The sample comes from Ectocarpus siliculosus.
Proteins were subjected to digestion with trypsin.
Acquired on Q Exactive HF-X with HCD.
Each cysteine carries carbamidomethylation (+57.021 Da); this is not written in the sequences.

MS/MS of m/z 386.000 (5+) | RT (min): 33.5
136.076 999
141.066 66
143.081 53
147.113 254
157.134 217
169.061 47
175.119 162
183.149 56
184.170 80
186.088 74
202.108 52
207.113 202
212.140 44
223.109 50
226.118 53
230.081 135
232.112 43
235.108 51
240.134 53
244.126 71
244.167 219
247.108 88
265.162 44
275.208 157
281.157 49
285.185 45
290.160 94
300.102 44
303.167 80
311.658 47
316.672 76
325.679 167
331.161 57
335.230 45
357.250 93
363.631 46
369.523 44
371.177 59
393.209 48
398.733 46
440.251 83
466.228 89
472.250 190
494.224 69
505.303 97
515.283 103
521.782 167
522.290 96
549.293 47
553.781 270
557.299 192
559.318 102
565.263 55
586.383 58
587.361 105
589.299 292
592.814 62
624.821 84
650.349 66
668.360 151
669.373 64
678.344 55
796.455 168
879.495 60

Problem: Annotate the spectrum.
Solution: 147.11 -> y1; 275.21 -> y2; 505.30 -> y4; 668.36 -> y5; 796.46 -> y6; 398.73 -> y6^2; 472.25 -> y7^2; 553.78 -> y8^2; 369.52 -> y8^3; 589.30 -> y9^2; 624.82 -> y10^2; 515.28 -> b5; 678.34 -> b6; 650.35 -> y5-H2O; 325.68 -> y5-H2O^2; 879.50 -> y7-CH4SO; 440.25 -> y7-CH4SO^2; 521.78 -> y8-CH4SO^2; 557.30 -> y9-CH4SO^2; 331.16 -> b6-NH3^2; 157.13 -> a2; 143.08 -> int. AA; 207.11 -> int. YA-CO; 235.11 -> int. YA; 494.22 -> int. KDSY; 136.08 -> immonium Y

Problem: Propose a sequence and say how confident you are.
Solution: ALKDSYAAYM[Oxidation]KYTEKK
ID confidence: 99%

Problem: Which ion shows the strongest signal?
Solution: The signal at m/z 136.076 is annotated immonium Y: the immonium ion of tyrosine.